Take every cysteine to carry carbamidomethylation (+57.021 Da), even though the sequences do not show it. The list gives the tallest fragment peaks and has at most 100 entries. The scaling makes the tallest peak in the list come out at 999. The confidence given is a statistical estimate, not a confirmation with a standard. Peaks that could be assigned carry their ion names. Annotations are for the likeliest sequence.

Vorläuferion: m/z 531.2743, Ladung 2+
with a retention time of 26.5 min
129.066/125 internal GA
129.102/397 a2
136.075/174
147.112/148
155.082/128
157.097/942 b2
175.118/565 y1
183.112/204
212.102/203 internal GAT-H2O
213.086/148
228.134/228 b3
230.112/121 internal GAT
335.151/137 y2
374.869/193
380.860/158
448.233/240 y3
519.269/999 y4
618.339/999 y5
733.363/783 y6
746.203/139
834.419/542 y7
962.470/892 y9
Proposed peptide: VGATDVAICR
Probability correct: 0.99
Also possible: none
PTMs: only the fixed ones | Explained intensity: 85% | Backbone bonds with an ion: 9 of 9 | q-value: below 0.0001 | Observed mass: 1060.534 Da

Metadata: The sample was obtained from Arabidopsis thaliana. Sample conditions: material: seedlings; genotype: expressing LTi6b-GFP; treatment: control bait LTi6b-GFP; time: 10 days old; extract: GFP-Trap immunoprecipitation, on-bead trypsin digest. Proteins were digested with trypsin. Measured on Q Exactive (HCD).